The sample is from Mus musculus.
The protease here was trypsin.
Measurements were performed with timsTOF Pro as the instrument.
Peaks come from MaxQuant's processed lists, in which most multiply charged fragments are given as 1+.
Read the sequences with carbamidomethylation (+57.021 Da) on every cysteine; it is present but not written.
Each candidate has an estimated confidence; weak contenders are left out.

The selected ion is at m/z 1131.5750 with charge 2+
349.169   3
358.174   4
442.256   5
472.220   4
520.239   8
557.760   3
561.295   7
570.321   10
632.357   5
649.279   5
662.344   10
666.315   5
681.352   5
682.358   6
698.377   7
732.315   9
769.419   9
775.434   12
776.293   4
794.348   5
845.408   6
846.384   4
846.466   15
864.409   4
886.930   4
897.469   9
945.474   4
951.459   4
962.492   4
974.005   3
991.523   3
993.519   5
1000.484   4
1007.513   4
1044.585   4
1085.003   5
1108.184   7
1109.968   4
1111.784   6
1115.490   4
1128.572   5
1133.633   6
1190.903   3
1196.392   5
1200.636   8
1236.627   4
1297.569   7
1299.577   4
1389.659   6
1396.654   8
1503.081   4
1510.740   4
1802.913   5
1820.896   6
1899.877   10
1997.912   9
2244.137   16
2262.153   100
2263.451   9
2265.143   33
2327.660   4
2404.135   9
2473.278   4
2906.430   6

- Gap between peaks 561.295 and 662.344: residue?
  Gap 101.049: threonine (T), residue mass 101.048.

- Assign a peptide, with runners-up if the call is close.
  AGLSLQQAQEGWFALTGSELR 99%

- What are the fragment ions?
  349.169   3 none
358.174   4 none
442.256   5 b5
472.220   4 none
520.239   8 none
557.760   3 none
561.295   7 y5
570.321   10 b6
632.357   5 none
649.279   5 none
662.344   10 y6
666.315   5 none
681.352   5 b7-NH3
682.358   6 none
698.377   7 b7
732.315   9 none
769.419   9 b8
775.434   12 y7
776.293   4 none
794.348   5 none
845.408   6 none
846.384   4 none
846.466   15 y8
864.409   4 none
886.930   4 none
897.469   9 b9
945.474   4 none
951.459   4 none
962.492   4 none
974.005   3 none
991.523   3 none
993.519   5 y9
1000.484   4 none
1007.513   4 none
1044.585   4 none
1085.003   5 none
1108.184   7 none
1109.968   4 none
1111.784   6 none
1115.490   4 none
1128.572   5 none
1133.633   6 none
1190.903   3 none
1196.392   5 none
1200.636   8 none
1236.627   4 y11
1297.569   7 none
1299.577   4 none
1389.659   6 none
1396.654   8 none
1503.081   4 none
1510.740   4 none
1802.913   5 none
1820.896   6 y16
1899.877   10 none
1997.912   9 none
2244.137   16 none
2262.153   100 none
2263.451   9 none
2265.143   33 none
2327.660   4 none
2404.135   9 none
2473.278   4 none
2906.430   6 none

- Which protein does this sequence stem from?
  Arf-GAP with Rho-GAP domain, ANK repeat and PH domain-containing protein 1 (Arap1, Q4LDD4), residues 874 to 894.

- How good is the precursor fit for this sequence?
  -3.8 ppm, based on a calculated m/z of 1131.5793.

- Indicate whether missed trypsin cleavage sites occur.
  No.

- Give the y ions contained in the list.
  y5, y6, y7, y8, y9, y11 and y16.